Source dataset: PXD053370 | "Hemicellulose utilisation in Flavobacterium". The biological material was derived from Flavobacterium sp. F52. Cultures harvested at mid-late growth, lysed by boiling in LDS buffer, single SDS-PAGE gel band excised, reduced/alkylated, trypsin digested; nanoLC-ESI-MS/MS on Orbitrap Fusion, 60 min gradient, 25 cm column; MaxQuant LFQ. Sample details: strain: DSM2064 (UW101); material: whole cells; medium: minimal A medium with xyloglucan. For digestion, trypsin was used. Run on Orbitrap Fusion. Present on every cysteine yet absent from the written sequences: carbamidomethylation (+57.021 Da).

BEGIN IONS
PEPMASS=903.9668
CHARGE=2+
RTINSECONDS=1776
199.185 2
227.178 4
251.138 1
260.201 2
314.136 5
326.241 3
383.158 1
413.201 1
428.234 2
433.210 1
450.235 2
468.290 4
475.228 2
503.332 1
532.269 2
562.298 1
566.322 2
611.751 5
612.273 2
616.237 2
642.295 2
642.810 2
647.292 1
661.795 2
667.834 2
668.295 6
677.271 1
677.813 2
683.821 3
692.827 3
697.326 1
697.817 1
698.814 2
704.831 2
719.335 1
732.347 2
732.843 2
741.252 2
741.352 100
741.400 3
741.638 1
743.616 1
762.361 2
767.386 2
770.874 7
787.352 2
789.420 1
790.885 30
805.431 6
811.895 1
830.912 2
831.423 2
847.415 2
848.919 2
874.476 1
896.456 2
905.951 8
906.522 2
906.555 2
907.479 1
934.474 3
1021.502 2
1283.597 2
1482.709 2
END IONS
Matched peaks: 227.178 is b2; 260.201 is y2; 326.241 is b3; 413.201 is VPTD internal; 468.290 is y4; 642.295 is y11++; 677.271 is PTDFSE internal; 683.821 is y12-H2O++; 692.827 is y12++; 732.347 is y13-H2O++; 732.843 is y13-NH3++; 741.352 is y13++; 790.885 is y14++; 805.431 is y7; 830.912 is b15++; 847.415 is y15++; 934.474 is y8; 1021.502 is y9; 1283.597 is y11
Candidate: ILVPTDFSEHAEHALK, probability 99%
Share of listed intensity explained: 64%; Bond coverage: 11 of 15; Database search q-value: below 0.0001; Measured neutral mass: 1805.919 Da; Stretches of unproven order: D6-F7, H10-E12, H13-A14